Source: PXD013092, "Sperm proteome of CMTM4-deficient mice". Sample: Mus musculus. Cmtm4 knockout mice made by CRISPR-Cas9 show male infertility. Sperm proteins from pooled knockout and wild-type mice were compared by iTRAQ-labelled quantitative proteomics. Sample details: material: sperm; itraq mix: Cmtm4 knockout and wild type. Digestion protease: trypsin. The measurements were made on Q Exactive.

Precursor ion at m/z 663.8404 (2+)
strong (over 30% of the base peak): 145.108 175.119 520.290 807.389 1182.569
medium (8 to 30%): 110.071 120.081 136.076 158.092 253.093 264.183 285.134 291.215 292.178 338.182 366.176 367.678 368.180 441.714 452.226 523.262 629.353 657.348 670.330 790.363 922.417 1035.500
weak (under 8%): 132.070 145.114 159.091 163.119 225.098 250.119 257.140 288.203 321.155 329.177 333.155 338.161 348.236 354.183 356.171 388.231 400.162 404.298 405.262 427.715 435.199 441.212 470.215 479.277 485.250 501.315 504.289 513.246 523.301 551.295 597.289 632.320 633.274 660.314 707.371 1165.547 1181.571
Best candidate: [+144.1021]-FLN[+0.9840]HFANYR 99%
Modified residues: an iTRAQ 4-plex tag on the N-terminus and deamidation on N3
Precursor mass error: +1.8 ppm
Source protein: NADH dehydrogenase [ubiquinone] 1 alpha subcomplex subunit 9, mitochondrial (Ndufa9, Q9DC69)
Residues: 213-221
Observed mass: 1325.666 Da
Peak annotations:
807.389  y_6
520.290  b_3
175.119  y_1
145.108  intact tag
110.071  imm H
1035.500  y_8
922.417  y_7
670.330  y_5
292.178  b_1
120.081  imm F
657.348  b_4
523.262  y_4
285.134  internal HF
136.076  imm Y
790.363  y_6-NH3
338.182  y_2
366.176  internal LN[+0.9840]H
264.183  a_1
158.092  y_1-NH3
253.093  internal N[+0.9840]H
452.226  y_3
629.353  a_4
435.199  y_3-NH3
329.177  b_4++
513.246  internal LN[+0.9840]HF
321.155  y_2-NH3
400.162  internal N[+0.9840]HF
257.140  internal HF-CO
405.262  b_2
470.215  internal HFAN
333.155  internal FAN
225.098  internal N[+0.9840]H-CO
356.171  internal HFA